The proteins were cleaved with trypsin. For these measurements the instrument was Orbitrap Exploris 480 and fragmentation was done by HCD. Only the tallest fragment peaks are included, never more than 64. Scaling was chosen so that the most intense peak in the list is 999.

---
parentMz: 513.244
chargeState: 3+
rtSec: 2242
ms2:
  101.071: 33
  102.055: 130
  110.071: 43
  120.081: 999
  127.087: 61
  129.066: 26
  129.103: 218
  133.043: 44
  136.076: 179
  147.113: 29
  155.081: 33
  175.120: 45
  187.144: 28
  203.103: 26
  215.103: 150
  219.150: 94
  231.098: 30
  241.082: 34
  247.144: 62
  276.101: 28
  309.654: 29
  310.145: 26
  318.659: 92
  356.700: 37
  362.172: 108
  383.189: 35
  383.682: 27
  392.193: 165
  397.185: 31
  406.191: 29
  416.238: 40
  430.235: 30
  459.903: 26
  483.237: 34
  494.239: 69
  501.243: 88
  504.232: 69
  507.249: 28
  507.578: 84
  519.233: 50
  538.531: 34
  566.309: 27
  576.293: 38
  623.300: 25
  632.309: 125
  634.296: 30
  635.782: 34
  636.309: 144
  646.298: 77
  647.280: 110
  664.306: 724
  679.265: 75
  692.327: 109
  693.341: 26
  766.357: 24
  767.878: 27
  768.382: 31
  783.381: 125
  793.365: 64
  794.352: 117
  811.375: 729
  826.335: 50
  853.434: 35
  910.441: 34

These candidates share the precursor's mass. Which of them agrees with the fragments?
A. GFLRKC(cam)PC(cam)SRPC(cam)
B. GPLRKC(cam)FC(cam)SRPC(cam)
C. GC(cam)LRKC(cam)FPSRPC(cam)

Answer: B
Matches (b and y ions) = 4 for A, 9 for B and 2 for C.

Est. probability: 99%
Fragment ions:
| m/z | ion |
|---|---|
| 120.081 | imm F |
| 692.327 | y10^2 |
| 501.243 | b8-H2O^2 |
| 679.265 | y5 |
| 494.239 | y11^3 |
| 127.087 | a2 |
| 826.335 | y6 |
| 519.233 | y4 |
| 133.043 | imm C(cam) |
| 356.700 | b6^2 |
| 635.782 | y9^2 |
| 155.081 | b2 |
| 430.235 | b7^2 |
| 276.101 | y2 |
| 623.300 | b10-NH3^2 |